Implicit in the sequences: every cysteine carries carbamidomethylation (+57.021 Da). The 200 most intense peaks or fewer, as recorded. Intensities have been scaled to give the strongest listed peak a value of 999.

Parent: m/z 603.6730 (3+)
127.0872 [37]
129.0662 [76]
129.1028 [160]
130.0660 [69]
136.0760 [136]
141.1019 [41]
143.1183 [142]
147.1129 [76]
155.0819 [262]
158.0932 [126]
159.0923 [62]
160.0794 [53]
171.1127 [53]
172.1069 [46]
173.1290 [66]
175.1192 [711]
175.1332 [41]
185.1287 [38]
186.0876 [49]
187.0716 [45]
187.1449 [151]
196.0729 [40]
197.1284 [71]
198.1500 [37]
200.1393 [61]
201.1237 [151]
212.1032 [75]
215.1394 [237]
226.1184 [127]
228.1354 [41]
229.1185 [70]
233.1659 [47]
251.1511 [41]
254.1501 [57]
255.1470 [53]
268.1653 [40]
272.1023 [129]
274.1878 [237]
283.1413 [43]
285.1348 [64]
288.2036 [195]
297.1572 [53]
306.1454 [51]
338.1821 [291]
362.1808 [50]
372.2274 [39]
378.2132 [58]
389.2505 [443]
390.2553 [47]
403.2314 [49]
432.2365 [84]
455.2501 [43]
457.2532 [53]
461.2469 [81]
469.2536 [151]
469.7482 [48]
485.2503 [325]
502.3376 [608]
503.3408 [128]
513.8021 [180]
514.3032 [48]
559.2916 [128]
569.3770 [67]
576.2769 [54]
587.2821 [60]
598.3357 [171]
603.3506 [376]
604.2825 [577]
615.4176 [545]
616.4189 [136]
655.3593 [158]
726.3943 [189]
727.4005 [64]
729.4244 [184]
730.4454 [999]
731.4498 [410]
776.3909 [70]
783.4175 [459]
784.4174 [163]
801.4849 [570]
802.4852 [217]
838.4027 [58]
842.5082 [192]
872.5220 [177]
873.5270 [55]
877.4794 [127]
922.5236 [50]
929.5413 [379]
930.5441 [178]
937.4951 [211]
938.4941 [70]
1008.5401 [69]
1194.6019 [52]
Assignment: TVHFIGAGPGAADLITLR
Confidence: 99%
Also possible: nothing close
Mods: none
Formula: C82H133N23O23
Calculated monoisotopic mass: 1807.9945 Da
Precursor mass error: +1.5 ppm
Share of listed intensity explained: 73%
Bond coverage: 16 of 17
Residues the ladder does not order: T1-V2
Identified fragments: 730.45 y6, 175.12 y1, 502.34 y4, 801.48 y7, 615.42 y5, 783.42 b8, 389.25 y3, 731.45 y6 iso1, 929.54 y9, 485.25 b4, 338.18 b3, 155.08 int GP, 215.14 int IT, 802.49 y7 iso1, 937.50 b10, 288.20 y2, 726.39 b7, 513.80 y10++, 930.54 y9 iso1, 872.52 y8, 598.34 b5, 784.42 b8 iso1, 655.36 b6, 187.14 int IT-CO, 469.25 b10++, 201.12 b2, 143.12 int IG-CO, 616.42 y5 iso1, 503.34 y4 iso1, 226.12 int AGP, 158.09 y1-NH3, 129.07 int GA, 212.10 int GPG, 197.13 int IT-H2O, 229.12 int DL, 938.49 b10 iso1, 1008.54 b11, 173.13 a2, 727.40 b7 iso1, 285.13 int HF, 873.53 y8 iso1, 297.16 int PGAA, 171.11 int IG, 457.25 a4, 1194.60 b13, 186.09 int GAG, 514.30 y10++ iso1, 390.26 y3 iso1, 187.07 int AD, 283.14 int GAGP, 372.23 y3-NH3, 127.09 int GP-CO

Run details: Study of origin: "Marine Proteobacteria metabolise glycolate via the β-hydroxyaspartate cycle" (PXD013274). Organism(s): Paracoccus denitrificans PD1222. Conditions of this sample: strain: PD1222; material: cells; time: mid-exponential phase; extract: SDS lysate, tryptic peptides (SP3). Proteolytic enzyme: trypsin. The instrument was Q Exactive.